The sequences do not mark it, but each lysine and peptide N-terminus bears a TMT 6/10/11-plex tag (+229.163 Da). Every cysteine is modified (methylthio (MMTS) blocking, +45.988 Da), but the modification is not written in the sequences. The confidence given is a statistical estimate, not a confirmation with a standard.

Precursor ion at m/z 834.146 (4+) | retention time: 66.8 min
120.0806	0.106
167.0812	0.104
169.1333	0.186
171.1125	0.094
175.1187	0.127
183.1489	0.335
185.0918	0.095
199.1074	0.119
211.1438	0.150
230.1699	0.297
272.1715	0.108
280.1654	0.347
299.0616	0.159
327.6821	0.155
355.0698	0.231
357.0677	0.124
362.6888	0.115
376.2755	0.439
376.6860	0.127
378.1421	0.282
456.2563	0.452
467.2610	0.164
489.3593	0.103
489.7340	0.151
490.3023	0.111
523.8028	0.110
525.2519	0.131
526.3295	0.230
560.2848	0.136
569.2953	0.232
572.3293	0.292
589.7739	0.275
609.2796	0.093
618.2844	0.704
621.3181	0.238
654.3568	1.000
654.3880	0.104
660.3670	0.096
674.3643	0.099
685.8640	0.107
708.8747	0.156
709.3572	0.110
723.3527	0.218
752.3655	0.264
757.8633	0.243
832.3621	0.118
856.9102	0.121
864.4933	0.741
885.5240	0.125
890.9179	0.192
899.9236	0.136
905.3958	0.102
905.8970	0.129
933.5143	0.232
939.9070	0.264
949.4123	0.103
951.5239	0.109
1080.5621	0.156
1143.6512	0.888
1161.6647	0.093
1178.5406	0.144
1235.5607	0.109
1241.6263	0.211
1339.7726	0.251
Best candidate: RAS[Phospho]GAPEAEGPLSCQSPVPIS[Phospho]PLPTPSPR
Certainty: 99%
Alternative assignments: n/a
Formula: C134[13C]4H228N37[15N]O49P2S2 | Bond coverage: 13 of 28 | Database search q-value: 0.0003 | Source protein: calcium/calmodulin-dependent protein kinase (Camk2b, Q5SVJ0) | Protein positions: 421-449 | Organism: Mus musculus
Explained peaks:
int(SP-H2O) 167.0812
int(PT-CO) 171.1125
y1 175.1187
int(PL-CO) 183.1489
int(SP) 185.0918
int(PT) 199.1074
int(PL) 211.1438
tag ion 230.1699
y2 272.1715
y6++ 327.6821
b5++ 376.6860
int(PIS[Phospho]) 378.1421
y4 456.2563
y9-H3PO4++ 467.2610
b7++ 489.7340
y10-H3PO4++ 523.8028
b8++ 525.2519
b3-H3PO4 526.3295
b10-H3PO4++ 569.2953
y11-H3PO4++ 572.3293
b9++ 589.7739
b10-H2O++ 609.2796
b10++ 618.2844
y11++ 621.3181
y6 654.3568
b5-H3PO4 654.3880
b12-H3PO4++ 674.3643
b12++ 723.3527
b5 752.3655
b13-H2O++ 757.8633
b14-H2O++ 832.3621
y8 864.4933
b16-H3PO4++ 899.9236
b15++ 905.3958
b15++ isotope 905.8970
y9-H3PO4 933.5143
b16-H2O++ 939.9070
b8-H3PO4 951.5239
b9-H3PO4 1080.5621
y11-H3PO4 1143.6512
b9 1178.5406
b10 1235.5607
y11 1241.6263
y13-H3PO4 1339.7726

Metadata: Sample origin: Mus musculus. Sample conditions: strain: C57BL/6J; material: quadriceps muscle; extract: TiO2 phosphopeptide enrichment (acetyl-lysine flow-through); sex: female; mixed groups: young, aged, aged + Corylin, pooled reference. Protease for the digest: trypsin. The instrument used was Orbitrap Fusion Lumos.